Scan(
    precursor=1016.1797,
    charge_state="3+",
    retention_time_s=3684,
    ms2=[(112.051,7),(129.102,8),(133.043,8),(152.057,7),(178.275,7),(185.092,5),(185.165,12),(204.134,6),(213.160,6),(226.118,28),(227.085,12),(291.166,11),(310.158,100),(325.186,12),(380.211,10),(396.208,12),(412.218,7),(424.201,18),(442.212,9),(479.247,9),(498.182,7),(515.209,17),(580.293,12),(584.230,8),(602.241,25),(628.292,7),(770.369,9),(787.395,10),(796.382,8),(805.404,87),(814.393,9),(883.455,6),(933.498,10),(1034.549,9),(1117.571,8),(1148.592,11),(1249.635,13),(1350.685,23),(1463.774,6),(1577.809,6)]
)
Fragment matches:
129.102  y1-H2O
133.043  C(cam) immonium
185.092  int SP
185.165  a2
204.134  y2
213.160  b2
226.118  int PQ
291.166  y3
325.186  int PQV
412.218  int SPQV
424.201  int K(bio)S-H2O
442.212  int K(bio)S
479.247  y5
515.209  int C(cam)K(bio)
580.293  y6
584.230  int C(cam)K(bio)S-H2O
602.241  int C(cam)K(bio)S
628.292  int LC(cam)K(bio)
787.395  y8-H2O
796.382  b5-H2O
805.404  y8
814.393  b5
933.498  y9
1034.549  y10
1148.592  y11
1249.635  y12
1350.685  y13
1463.774  y14
1577.809  y15
Peptide candidates:
1) VLC(cam)K(bio)SPQVTTENITTNTKPQTSTSGK [fairly high, 90%]
Precursor error: +2.0 ppm
Cleavages seen: 14 of 25
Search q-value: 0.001
From protein: Proliferation marker protein Ki-67 (Mki67, E9PVX6)
Location: 996-1021
Species: Mus musculus
Measured neutral mass: 3045.517 Da

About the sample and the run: Source organism: Mus musculus. Nuclei isolated, lysed in urea, trypsin digested, biotinylated peptides enriched with anti-biotin antibody (BioSITe), C18 desalted; nanoLC-MS/MS on Orbitrap Fusion Lumos, 95 min gradient, HCD. The digesting enzyme was trypsin. Tandem mass spectra were obtained by HCD.